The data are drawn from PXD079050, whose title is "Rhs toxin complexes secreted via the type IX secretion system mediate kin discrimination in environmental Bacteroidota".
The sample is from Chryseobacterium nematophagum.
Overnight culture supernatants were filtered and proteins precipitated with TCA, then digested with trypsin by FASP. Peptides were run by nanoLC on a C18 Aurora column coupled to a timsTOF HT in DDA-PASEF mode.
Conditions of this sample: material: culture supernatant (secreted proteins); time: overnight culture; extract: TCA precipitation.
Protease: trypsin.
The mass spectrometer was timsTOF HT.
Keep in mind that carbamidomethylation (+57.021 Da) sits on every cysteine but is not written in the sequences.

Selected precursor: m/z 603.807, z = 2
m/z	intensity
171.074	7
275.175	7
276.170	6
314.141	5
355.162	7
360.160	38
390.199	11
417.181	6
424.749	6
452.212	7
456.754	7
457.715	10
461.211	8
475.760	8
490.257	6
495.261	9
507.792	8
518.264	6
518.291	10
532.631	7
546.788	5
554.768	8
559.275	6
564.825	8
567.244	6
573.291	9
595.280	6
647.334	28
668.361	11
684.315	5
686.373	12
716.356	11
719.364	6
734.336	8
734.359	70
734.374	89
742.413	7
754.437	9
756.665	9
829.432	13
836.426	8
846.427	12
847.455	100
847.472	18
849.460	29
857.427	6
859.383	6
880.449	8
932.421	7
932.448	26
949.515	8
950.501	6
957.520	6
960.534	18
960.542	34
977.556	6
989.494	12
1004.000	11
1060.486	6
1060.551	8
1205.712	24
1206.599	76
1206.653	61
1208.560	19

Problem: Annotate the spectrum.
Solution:
847.455 y7
734.374 y6
1206.599 parent
360.160 b3
647.334 y5
932.448 b8
960.534 y8
829.432 y7-H2O
390.199 y3
716.356 y6-H2O
457.715 b8-H2O(2+)
518.291 y4
275.175 y2
1060.486 b9

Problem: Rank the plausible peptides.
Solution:
1. DMILSEKDQK, 99%

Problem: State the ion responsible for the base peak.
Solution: The annotation at m/z 847.455 is y7, which stands for the last 7 residues (LSEKDQK), charge 1+.

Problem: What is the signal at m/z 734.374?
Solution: The signal at m/z 734.374 is annotated y6: the last 6 residues (SEKDQK), charge 1+.

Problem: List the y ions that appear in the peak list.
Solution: y2, y3, y4, y5, y6, y7 and y8.

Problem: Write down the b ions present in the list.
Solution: b3, b8 and b9.